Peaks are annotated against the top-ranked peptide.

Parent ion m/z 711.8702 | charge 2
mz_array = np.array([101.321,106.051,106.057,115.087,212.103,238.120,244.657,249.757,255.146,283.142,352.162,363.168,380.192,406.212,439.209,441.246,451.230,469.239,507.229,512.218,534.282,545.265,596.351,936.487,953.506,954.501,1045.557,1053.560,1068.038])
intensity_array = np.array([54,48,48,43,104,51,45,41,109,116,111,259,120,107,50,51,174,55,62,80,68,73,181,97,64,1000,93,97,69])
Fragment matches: 212.103: b3; 255.146: a4; 283.142: b4; 352.162: b5-H2O; 441.246: a6; 451.230: b6-H2O; 469.239: b6; 596.351: y6; 936.487: y10-H2O; 954.501: y10; 1053.560: y11
Plausible peptides:
  GGPASVPSSSPGTSVK[+8.0142], fairly confident
Formula: C53[13C]6H99N15[15N]2O23; Mass error: +1.2 ppm; Bond coverage: 5 of 15; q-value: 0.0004; Source protein: Cytoplasmic dynein 1 light intermediate chain 2 (DYNC1LI2, O43237); Location: 398-413

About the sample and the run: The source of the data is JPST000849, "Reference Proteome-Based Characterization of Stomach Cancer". Taxon: Homo sapiens. Gastric cancer cell lysates mixed with a heavy SILAC-labelled reference proteome, digested, peptides fractionated, and fractions analysed by LC-MS/MS on a Q Exactive. Recorded for this sample: strain: MKN-74; material: cells; health: stomach cancer; fraction: fraction 7. The enzyme used for digestion was trypsin. Instrument and fragmentation method: Q Exactive, HCD.